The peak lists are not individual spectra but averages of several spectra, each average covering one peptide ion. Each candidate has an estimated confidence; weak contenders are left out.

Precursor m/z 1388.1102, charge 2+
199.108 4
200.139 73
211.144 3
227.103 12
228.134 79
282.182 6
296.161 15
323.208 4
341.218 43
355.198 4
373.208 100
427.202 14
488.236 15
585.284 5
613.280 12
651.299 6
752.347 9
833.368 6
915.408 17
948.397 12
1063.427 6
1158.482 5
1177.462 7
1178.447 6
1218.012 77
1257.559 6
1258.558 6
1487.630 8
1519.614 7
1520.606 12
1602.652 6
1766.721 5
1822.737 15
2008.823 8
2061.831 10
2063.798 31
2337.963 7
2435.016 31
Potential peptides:
#1 NLIPPTMWGYN[Deamidated]DDVQDYTYDPEK (0.99)
Residues the ladder does not order: N1-L2, P5-M7, G9-Y10, Q15-D16, P21-K23
Assignments: 199.11 = PT internal | 200.14 = a(2) | 211.14 = IP internal | 227.10 = PE internal | 228.13 = b(2) | 296.16 = PPT internal | 323.21 = b(3)-H2O | 341.22 = b(3) | 355.20 = y(3)-H2O | 373.21 = y(3) | 427.20 = PPTM internal | 488.24 = y(4) | 613.28 = PPTMW internal | 651.30 = y(5) | 752.35 = y(6) | 915.41 = y(7) | 1158.48 = y(9) | 1218.01 = y(20) 2+ | 1257.56 = y(10) | 1258.56 = y(10) iso1 | 1487.63 = y(12) | 1602.65 = y(13) | 1822.74 = y(15) | 2008.82 = y(16) | 2337.96 = y(19) | 2435.02 = y(20)

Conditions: Source organism: Escherichia coli. Note that fragmentation was by HCD.